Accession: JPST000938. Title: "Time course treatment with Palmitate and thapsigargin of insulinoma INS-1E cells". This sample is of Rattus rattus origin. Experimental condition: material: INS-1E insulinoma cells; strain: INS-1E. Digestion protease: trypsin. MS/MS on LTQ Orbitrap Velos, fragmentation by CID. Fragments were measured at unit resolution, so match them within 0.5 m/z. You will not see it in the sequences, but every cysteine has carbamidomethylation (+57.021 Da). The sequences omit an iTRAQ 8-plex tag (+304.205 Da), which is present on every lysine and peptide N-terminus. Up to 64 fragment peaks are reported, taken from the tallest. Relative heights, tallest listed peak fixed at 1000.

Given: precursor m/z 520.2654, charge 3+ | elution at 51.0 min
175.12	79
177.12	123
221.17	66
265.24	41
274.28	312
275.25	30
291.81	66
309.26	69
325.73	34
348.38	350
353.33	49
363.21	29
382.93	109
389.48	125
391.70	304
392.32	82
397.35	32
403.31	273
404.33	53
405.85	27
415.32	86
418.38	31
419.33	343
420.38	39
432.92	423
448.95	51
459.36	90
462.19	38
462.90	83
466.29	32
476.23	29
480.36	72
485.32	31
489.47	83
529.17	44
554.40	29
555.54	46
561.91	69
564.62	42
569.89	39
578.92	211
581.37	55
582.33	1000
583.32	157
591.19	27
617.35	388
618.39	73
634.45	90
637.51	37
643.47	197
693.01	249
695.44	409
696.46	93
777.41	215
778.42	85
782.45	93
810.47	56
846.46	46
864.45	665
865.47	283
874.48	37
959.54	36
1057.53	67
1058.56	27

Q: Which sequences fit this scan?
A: NYLSCDVEVR (0.99)

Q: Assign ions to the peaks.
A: y1 = 175.12 | y2 = 274.28 | y5(2+) = 309.26 | b3(2+) = 348.38 | y6(2+) = 389.48 | y3 = 403.31 | y3 M+1 = 404.33 | b1 = 419.33 | b1 M+1 = 420.38 | y7(2+) = 432.92 | b5-H2O(2+) = 462.90 | y4-NH3 = 485.32 | y8(2+) = 489.47 | a2 = 554.40 | b7-H2O(2+) = 569.89 | b7(2+) = 578.92 | b2 = 582.33 | b2 M+1 = 583.32 | y5 = 617.35 | y5 M+1 = 618.39 | b8-H2O(2+) = 634.45 | b8(2+) = 643.47 | b9(2+) = 693.01 | b3 = 695.44 | b3 M+1 = 696.46 | y6 = 777.41 | y6 M+1 = 778.42 | b4 = 782.45 | y7-H2O = 846.46 | y7 = 864.45 | y7 M+1 = 865.47 | y8-H2O = 959.54 | b6 = 1057.53 | b6 M+1 = 1058.56

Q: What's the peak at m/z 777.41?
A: m/z 777.41 is assigned as y6, that is, the last 6 residues (CDVEVR), charge 1+.

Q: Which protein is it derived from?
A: Glycerol-3-phosphate dehydrogenase, mitochondrial (Gpd2, P35571, Rattus norvegicus), residues 381 to 390.